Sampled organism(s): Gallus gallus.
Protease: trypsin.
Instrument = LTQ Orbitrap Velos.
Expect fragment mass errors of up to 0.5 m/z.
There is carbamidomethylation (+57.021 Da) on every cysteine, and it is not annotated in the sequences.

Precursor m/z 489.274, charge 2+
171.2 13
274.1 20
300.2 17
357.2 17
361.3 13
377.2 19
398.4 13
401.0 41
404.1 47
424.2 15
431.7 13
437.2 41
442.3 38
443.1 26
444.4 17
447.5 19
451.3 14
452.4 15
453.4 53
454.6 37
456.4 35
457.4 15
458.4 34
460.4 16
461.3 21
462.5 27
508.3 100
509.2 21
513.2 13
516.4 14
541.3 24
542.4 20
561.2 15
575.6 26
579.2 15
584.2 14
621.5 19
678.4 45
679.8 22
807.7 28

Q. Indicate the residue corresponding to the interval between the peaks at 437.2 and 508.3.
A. Gap 71.1: alanine (A), residue mass 71.0.

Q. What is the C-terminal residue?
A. It is arginine (R).

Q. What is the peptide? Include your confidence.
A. GIEGIAYVR (very strong, 99%)

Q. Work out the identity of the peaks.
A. 171.2: b2 | 274.1: y2 | 300.2: b3 | 357.2: b4 | 404.1: y7++ | 437.2: y3 | 508.3: y4 | 509.2: y4 iso1 | 541.3: b6 | 621.5: y5 | 678.4: y6